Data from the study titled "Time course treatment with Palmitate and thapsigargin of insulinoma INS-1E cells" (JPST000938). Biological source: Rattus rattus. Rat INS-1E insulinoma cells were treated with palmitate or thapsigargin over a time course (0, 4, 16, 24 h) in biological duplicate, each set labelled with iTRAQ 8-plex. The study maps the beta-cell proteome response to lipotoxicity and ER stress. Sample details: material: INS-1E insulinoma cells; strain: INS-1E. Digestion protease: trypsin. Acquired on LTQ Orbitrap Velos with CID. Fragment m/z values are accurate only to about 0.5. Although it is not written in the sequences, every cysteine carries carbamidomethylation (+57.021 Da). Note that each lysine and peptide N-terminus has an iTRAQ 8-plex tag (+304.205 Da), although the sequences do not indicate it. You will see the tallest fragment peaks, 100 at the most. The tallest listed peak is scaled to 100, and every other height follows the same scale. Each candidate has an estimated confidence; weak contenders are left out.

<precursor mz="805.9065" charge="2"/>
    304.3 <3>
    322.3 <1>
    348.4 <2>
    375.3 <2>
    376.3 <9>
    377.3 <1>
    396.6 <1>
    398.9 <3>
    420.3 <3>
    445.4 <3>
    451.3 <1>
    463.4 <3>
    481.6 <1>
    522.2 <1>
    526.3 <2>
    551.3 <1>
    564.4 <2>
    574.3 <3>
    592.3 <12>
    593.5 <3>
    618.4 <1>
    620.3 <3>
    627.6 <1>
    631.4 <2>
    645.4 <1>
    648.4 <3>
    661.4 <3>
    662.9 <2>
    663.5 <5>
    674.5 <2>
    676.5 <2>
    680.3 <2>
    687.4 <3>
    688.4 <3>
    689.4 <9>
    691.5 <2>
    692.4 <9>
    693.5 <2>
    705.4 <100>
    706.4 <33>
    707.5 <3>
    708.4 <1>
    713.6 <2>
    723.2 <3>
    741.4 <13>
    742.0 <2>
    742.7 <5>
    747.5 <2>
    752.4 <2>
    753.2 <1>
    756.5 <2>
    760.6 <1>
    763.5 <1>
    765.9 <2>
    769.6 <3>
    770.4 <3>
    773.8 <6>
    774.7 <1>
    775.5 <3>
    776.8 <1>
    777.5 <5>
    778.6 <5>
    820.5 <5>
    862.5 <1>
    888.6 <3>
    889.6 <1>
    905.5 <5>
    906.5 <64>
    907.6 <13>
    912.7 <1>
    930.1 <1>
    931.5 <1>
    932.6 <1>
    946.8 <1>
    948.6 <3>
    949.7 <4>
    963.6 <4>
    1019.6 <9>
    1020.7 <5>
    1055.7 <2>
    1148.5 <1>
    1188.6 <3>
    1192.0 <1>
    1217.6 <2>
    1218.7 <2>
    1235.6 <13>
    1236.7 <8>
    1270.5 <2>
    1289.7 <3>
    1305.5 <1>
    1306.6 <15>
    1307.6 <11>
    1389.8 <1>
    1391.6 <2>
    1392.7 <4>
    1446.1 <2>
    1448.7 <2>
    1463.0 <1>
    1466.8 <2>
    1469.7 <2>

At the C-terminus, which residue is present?
Arginine, R.

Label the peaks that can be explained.
304.3: y2-H2O, 376.3: b1, 377.3: b1 isotope, 445.4: b2-H2O, 463.4: b2, 574.3: b3-H2O, 592.3: b3, 593.5: b3 isotope, 648.4: y5, 663.5: b4, 687.4: y6-H2O, 705.4: y6, 706.4: y6 isotope, 820.5: y7, 888.6: b6-H2O, 906.5: b6, 907.6: b6 isotope, 948.6: y8, 963.6: b7, 1019.6: y9, 1020.7: y9 isotope, 1188.6: b9, 1235.6: y11, 1236.7: y11 isotope, 1289.7: b10

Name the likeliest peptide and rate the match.
1. ASEAQDGPQTFR (prob. 99%)

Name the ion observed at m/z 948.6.
Ion: y8. m/z: 948.6. Corresponds to the last 8 residues (QDGPQTFR), charge 1+.

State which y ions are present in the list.
y5, y6, y7, y8, y9 and y11.

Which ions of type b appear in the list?
b1, b2, b3, b4, b6, b7, b9 and b10.